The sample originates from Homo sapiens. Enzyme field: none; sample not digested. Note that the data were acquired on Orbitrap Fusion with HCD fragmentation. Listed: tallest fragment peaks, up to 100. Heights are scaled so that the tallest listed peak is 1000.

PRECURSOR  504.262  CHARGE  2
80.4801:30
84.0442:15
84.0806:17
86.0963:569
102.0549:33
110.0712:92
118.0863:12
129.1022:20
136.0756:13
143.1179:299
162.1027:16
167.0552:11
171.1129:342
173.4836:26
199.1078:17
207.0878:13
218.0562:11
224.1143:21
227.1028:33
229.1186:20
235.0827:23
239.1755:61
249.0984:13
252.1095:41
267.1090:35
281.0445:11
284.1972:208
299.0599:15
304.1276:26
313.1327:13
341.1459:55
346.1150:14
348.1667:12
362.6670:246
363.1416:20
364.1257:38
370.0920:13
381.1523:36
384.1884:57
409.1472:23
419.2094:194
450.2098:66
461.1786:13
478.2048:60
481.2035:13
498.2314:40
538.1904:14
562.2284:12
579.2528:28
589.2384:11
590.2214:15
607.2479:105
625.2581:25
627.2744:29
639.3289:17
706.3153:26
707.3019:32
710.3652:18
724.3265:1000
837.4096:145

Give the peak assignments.
Imm-E-H2O 84.0442, Imm-L/I 86.0963, Imm-E 102.0549, Imm-H 110.0712, y1 118.0863, a2 143.1179, b2 171.1129, int(PE-CO) 199.1078, int(NH-CO) 224.1143, int(PE) 227.1028, y2-H2O 229.1186, int(HE-H2O) 249.0984, int(NH) 252.1095, int(HE) 267.1090, b3 284.1972, int(PEN) 341.1459, y6²⁺ 362.6670, int(ENH-H2O) 363.1416, int(ENH) 381.1523, y3 384.1884, y7²⁺ 419.2094, int(PENH) 478.2048, y4-NH3 481.2035, y4 498.2314, int(PENHE) 607.2479, y5 627.2744, y6-H2O 706.3153, y6-NH3 707.3019, y6 724.3265, y7 837.4096

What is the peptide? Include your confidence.
* AVIPENHEV (confidence 0.99)

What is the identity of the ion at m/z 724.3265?
At m/z 724.3265: y6, corresponding to the last 6 residues (PENHEV), charge 1+.